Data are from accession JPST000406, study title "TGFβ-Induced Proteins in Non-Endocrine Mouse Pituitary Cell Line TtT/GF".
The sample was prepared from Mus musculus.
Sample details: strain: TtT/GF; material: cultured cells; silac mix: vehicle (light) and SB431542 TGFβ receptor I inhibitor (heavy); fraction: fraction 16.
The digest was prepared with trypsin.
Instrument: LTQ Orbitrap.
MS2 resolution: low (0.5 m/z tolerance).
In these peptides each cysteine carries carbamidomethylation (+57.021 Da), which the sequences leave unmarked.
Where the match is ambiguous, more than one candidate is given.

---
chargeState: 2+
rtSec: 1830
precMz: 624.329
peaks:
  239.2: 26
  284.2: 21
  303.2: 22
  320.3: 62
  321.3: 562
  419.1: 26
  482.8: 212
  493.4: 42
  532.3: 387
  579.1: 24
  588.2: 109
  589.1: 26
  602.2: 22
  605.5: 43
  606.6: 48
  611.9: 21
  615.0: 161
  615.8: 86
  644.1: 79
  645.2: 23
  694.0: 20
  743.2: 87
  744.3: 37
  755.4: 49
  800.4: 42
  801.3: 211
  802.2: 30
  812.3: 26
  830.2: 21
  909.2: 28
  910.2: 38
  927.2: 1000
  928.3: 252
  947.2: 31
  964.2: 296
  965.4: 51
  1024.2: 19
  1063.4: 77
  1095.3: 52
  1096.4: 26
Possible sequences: {"ALVYGNHGDPAK[+6.0201]": "99%"}
PTMs: a heavy SILAC label on K12
Bond coverage: 8 of 11
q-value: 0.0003
Measured neutral mass: 1246.643 Da
Stretches of unproven order: A1-L2, G5-H7
Interpreted peaks: 284.2 [b(3)]; 303.2 [y(3)-H2O]; 321.3 [y(3)]; 482.8 [y(9) 2+]; 493.4 [y(5)]; 532.3 [y(10) 2+]; 615.0 [p-H2O 2+]; 755.4 [b(7)]; 801.3 [y(8)]; 802.2 [y(8) 13C]; 812.3 [b(8)]; 909.2 [b(9)-H2O]; 910.2 [b(9)-NH3]; 927.2 [b(9)]; 928.3 [b(9) 13C]; 947.2 [y(9)-NH3]; 964.2 [y(9)]; 965.4 [y(9) 13C]; 1024.2 [b(10)]; 1063.4 [y(10)]; 1095.3 [b(11)]; 1096.4 [b(11) 13C]